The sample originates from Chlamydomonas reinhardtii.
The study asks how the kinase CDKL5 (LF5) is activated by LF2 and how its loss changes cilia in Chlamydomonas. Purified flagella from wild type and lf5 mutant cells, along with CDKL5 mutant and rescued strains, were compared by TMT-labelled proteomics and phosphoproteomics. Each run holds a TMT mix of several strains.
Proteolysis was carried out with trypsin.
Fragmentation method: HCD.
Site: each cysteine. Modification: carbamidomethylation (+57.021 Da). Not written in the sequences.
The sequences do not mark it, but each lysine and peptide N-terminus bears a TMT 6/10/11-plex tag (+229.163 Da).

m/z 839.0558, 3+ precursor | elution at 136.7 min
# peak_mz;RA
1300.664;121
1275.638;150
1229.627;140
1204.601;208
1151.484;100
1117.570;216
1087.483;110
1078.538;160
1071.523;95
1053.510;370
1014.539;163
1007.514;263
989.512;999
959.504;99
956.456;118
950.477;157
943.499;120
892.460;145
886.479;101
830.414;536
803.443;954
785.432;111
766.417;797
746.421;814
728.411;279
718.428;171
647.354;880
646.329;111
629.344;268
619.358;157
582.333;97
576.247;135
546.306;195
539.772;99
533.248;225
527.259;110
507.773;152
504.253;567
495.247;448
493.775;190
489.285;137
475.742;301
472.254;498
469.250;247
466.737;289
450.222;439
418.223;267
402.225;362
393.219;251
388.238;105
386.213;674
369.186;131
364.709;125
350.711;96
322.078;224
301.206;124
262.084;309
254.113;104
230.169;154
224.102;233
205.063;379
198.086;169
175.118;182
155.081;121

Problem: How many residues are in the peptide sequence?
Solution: 24 residues.

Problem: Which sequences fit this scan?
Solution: ASTGTVGM(ox)GAASGAPGS(ph)PSLM(ox)PNR
Conf.: 98%
Next best: none found

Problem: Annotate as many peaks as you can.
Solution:
175.118 y1
386.213 y3
533.248 y4
646.329 y5
830.414 y7
1151.484 y10
576.247 y10++
301.206 b1
388.238 b2
489.285 b3
546.306 b4
647.354 b5
746.421 b6
803.443 b7
950.477 b8
1078.538 b10
369.186 y3-NH3
469.250 y4-CH4SO
582.333 y5-CH4SO
766.417 y7-CH4SO
450.222 y8-H3PO4++
956.456 y9-H3PO4
1053.510 y10-H3PO4
1087.483 y10-CH4SO
527.259 y10-H3PO4++
629.344 b5-H2O
728.411 b6-H2O
785.432 b7-H2O
886.479 b8-CH4SO
943.499 b9-CH4SO
1014.539 b10-CH4SO
1229.627 b13-CH4SO
1300.664 b14-CH4SO
619.358 a5
718.428 a6
155.081 internal PG
205.063 internal GM(ox)
262.084 internal GM(ox)G
322.078 internal PGS(ph)
230.169 intact tag